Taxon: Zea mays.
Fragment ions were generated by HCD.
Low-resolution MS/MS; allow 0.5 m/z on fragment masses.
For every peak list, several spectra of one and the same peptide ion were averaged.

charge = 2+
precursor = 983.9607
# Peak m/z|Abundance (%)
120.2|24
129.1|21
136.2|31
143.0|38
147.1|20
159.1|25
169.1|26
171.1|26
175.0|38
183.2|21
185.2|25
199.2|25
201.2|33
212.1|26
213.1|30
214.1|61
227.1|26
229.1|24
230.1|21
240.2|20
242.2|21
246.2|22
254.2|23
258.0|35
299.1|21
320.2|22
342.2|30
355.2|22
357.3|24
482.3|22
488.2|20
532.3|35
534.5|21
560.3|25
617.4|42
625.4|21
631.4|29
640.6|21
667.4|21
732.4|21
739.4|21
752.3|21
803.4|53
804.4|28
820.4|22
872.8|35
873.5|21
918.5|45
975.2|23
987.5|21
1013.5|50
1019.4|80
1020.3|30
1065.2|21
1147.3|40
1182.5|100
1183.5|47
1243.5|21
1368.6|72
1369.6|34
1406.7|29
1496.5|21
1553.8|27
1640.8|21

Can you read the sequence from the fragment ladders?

Since the precursor at m/z 983.9607 has charge 2+, its neutral mass is 1965.907 Da.

From the C-terminus, the y series, with water plus one proton (19.018) as its origin:
y1 175.0: +156.0 = R
y2 246.2: +71.2 = A
y4 488.2: +242.0 = a gap that could be E + L/I, or K/Q + N
y5 617.4: +129.2 = E
y6 732.4: +115.0 = D
y7 803.4: +71.0 = A
y8 918.5: +115.1 = D
y9 1019.4: +100.9 = T
y10 1182.5: +163.1 = Y
y11 1368.6: +186.1 = W
y12 1496.5: +127.9 = K/Q
y13 1553.8: +57.3 = G
y14 1640.8: +87.0 = S
The gap from the last y ion to the whole peptide (MH+) is 326.1, which corresponds to maybe Y + Y

b ions: N-terminus first, starting mass one proton (1.007):
b2 143.0: +142.0 = maybe A + A
b3 214.1: +71.1 = A

From b 214.1, y 1640.8 and the neutral mass: 113.0 = L/I

What the steps support is <gap 142.0>ALSG(K/Q)WYTDADE<gap 242.0>AR; they leave the rest open. L = Leu or Ile.

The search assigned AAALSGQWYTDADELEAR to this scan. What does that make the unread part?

AA weighs 142.074, for the gap of 142.0.
LE weighs 242.127, for the gap of 242.0.
Total: 1965.907 Da calculated, 1965.907 Da from the precursor.

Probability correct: 0.99
Peak identities: 1182.5 = y10; 1019.4 = y9; 1368.6 = y11; 214.1 = b3; 803.4 = y7; 1183.5 = y10 iso1; 918.5 = y8; 617.4 = y5; 175.0 = y1; 143.0 = b2; 1369.6 = y11 iso1; 136.2 = Y immonium; 1020.3 = y9 iso1; 804.4 = y7 iso1; 1553.8 = y13; 159.1 = W immonium; 357.3 = y3-H2O; 229.1 = y2-NH3; 975.2 = p-H2O^2+; 246.2 = y2; 1496.5 = y12; 732.4 = y6; 299.1 = a4; 1640.8 = y14; 488.2 = y4